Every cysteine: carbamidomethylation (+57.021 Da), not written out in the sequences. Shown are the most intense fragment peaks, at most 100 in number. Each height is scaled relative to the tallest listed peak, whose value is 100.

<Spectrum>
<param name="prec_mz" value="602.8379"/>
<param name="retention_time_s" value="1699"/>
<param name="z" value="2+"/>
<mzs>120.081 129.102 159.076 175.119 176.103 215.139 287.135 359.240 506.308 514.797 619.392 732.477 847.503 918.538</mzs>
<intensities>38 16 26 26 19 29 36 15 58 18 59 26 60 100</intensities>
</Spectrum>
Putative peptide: TGQADLIFLAR (low, 50%) / TGQADIIFLAR (low, 50%)
Leucine and isoleucine cannot be told apart here.
Precursor neutral mass: 1203.661 Da
Fragment annotation for the first candidate: y8+ 918.538, y7+ 847.503, y5+ 619.392, y4+ 506.308, immonium F 120.081, b3+ 287.135, y6+ 732.477, b2+ 159.076, y1+ 175.119, y9-H2O++ 514.797, y3+ 359.240

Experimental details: Experimental condition: material: biological traces on historical clothing; extract: SDS-PAGE single band, trypsin digest. The digestion used trypsin. Measurements were performed with Orbitrap Astral as the instrument.